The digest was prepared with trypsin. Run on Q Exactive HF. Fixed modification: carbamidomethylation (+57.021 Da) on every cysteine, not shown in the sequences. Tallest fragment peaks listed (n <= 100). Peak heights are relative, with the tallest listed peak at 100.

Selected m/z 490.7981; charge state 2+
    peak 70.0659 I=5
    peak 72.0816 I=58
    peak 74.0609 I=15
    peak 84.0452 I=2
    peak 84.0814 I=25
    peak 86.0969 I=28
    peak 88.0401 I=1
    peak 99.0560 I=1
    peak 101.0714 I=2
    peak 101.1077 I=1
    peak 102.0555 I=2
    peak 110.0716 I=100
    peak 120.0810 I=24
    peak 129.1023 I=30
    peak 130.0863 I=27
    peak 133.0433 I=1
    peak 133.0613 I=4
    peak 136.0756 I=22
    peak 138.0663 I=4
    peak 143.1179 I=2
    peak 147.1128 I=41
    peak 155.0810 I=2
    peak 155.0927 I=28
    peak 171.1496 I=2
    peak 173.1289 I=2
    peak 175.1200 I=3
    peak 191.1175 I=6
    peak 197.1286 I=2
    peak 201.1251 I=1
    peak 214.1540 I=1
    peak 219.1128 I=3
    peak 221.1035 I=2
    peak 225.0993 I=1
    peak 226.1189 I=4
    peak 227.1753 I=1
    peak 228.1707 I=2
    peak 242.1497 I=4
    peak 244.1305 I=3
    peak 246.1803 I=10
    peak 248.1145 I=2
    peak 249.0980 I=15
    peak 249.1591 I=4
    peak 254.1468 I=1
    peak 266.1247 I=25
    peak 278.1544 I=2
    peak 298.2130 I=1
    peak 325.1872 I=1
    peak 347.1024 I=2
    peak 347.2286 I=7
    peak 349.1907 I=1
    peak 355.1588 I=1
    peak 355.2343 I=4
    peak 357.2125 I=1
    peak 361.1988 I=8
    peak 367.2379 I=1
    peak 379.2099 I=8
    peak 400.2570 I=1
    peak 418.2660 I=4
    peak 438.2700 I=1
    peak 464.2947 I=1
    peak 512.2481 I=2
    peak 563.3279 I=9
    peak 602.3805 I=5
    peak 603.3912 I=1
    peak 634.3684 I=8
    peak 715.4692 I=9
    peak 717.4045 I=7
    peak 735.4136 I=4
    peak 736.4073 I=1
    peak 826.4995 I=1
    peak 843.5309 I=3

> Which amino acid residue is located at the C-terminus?
Lysine (K).

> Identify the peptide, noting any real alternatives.
HQLIAATVK
Confidence in the match: 99%

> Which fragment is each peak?
immonium V	72.0816
immonium T	74.0609
immonium Q-NH3	84.0452
immonium K-NH3	84.0814
immonium L/I	86.0969
immonium Q	101.0714
immonium K	101.1077
immonium H	110.0716
y1-H2O	129.1023
y1-NH3	130.0863
y1	147.1128
y4-NH3²⁺	201.1251
int. QL-CO	214.1540
int. AAT-H2O	226.1189
int. LI	227.1753
y2-H2O	228.1707
int. QL	242.1497
int. AAT	244.1305
y2	246.1803
b2-H2O	248.1145
b2-NH3	249.0980
b2	266.1247
int. LIA	298.2130
y3	347.2286
int. QLI	355.2343
int. IAAT	357.2125
b3-H2O	361.1988
b3	379.2099
y4-H2O	400.2570
y4	418.2660
b5	563.3279
y6	602.3805
b6	634.3684
y7	715.4692
b7-H2O	717.4045
b7	735.4136
y8-NH3	826.4995
y8	843.5309

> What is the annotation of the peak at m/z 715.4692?
At m/z 715.4692 the ion is y7, which denotes the last 7 residues (LIAATVK), charge 1+.

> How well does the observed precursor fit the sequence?
The calculated value is m/z 490.7980, and the resulting error is +0.2 ppm.